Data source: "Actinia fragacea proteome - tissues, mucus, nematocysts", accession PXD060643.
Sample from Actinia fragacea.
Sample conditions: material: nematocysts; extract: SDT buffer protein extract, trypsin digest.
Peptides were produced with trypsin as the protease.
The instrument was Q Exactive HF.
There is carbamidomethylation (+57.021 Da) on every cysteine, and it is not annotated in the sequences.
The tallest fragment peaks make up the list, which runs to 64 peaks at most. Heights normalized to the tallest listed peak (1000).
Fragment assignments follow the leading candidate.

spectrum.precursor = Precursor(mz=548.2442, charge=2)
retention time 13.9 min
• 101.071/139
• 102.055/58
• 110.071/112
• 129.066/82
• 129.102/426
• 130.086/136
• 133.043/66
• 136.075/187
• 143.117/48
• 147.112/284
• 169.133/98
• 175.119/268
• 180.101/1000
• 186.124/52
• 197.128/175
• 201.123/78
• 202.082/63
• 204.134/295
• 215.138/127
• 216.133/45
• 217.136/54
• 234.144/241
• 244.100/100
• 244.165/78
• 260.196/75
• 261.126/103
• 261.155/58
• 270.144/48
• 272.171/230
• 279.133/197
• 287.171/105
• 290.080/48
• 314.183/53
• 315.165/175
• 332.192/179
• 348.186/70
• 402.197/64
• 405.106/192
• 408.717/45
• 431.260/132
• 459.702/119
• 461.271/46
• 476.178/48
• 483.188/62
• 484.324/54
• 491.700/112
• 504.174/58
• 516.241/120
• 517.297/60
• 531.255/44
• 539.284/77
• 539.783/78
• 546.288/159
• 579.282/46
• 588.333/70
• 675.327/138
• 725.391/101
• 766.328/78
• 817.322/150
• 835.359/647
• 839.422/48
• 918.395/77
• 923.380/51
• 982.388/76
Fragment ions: 147.112 y1 +K, 204.134 y2 +G, 332.192 y3 +Q, 431.260 y4 +V, 216.133 y4++, 546.288 y5 +D, 675.327 y6 +E, 835.359 y7 +C, 982.388 y8 +M(ox), 491.700 y8++, 261.126 b2 +LM(ox), 129.102 y1-H2O, 130.086 y1-NH3, 186.124 y2-H2O, 314.183 y3-H2O, 315.165 y3-NH3, 918.395 y8-CH4SO, 459.702 y8-CH4SO++, 483.188 y8-NH3++, 197.128 b2-CH4SO, 516.241 p-CH4SO++, 405.106 internal-CED, 504.174 internal-CEDV, 101.071 Imm-Q, 102.055 Imm-E, 133.043 Imm-C(cam)
Leading candidate: LM(ox)CEDVQGK (99%)
Monoisotopic mass: 1094.4736 Da
Precursor mass error: +0.2 ppm
Backbone bonds with an ion: 8 of 8
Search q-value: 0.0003
From protein: Small ribosomal subunit protein eS1 (LOC116287354, A0A6P8H362)
Residues: 85-93
Neutral mass: 1094.474 Da
Stretches of unproven order: none